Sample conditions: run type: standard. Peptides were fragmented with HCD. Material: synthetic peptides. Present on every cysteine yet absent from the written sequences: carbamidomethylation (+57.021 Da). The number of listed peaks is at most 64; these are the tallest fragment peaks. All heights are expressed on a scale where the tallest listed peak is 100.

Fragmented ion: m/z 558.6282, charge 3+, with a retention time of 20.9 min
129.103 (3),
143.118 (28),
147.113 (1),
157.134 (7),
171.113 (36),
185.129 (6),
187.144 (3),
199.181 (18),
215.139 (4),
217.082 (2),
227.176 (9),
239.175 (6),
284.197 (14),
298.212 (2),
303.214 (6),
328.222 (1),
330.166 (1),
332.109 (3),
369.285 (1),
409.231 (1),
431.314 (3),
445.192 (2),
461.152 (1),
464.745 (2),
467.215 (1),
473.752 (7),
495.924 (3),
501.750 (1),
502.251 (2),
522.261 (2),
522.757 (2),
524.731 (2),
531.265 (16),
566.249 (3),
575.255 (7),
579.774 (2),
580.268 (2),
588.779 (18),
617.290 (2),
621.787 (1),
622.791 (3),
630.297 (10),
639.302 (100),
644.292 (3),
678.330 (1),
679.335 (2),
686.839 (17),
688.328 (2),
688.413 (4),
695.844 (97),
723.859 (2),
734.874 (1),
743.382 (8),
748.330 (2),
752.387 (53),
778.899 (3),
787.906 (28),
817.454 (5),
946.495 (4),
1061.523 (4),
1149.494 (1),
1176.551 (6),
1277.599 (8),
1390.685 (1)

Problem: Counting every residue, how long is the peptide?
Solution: The peptide is 14 residues long.

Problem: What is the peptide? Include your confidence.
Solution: VAILTDDEEEQKRK [secure, 99%]

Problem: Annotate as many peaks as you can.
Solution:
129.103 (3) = y(1)-18,
143.118 (28) = a(2),
147.113 (1) = y(1),
157.134 (7) = int AI-28,
171.113 (36) = b(2),
185.129 (6) = int AI,
187.144 (3) = int LT-28,
199.181 (18) = int IL-28,
215.139 (4) = int LT,
217.082 (2) = int TD,
227.176 (9) = int IL,
239.175 (6) = unassigned,
284.197 (14) = b(3),
298.212 (2) = int AIL,
303.214 (6) = y(2),
328.222 (1) = int ILT,
330.166 (1) = int LTD,
332.109 (3) = int TDD,
369.285 (1) = unassigned,
409.231 (1) = y(6)^2,
431.314 (3) = y(3),
445.192 (2) = int LTDD,
461.152 (1) = int TDDE,
464.745 (2) = y(7)-18^2,
467.215 (1) = unassigned,
473.752 (7) = y(7)^2,
495.924 (3) = unassigned,
501.750 (1) = unassigned,
502.251 (2) = unassigned,
522.261 (2) = y(8)-18^2,
522.757 (2) = y(8)-17^2,
524.731 (2) = unassigned,
531.265 (16) = y(8)^2,
566.249 (3) = unassigned,
575.255 (7) = unassigned,
579.774 (2) = y(9)-18^2,
580.268 (2) = y(9)-17^2,
588.779 (18) = y(9)^2,
617.290 (2) = unassigned,
621.787 (1) = unassigned,
622.791 (3) = unassigned,
630.297 (10) = y(10)-18^2,
639.302 (100) = y(10)^2,
644.292 (3) = unassigned,
678.330 (1) = unassigned,
679.335 (2) = unassigned,
686.839 (17) = y(11)-18^2,
688.328 (2) = unassigned,
688.413 (4) = y(5),
695.844 (97) = y(11)^2,
723.859 (2) = unassigned,
734.874 (1) = unassigned,
743.382 (8) = y(12)-18^2,
748.330 (2) = unassigned,
752.387 (53) = y(12)^2,
778.899 (3) = y(13)-18^2,
787.906 (28) = y(13)^2,
817.454 (5) = y(6),
946.495 (4) = y(7),
1061.523 (4) = y(8),
1149.494 (1) = unassigned,
1176.551 (6) = y(9),
1277.599 (8) = y(10),
1390.685 (1) = y(11)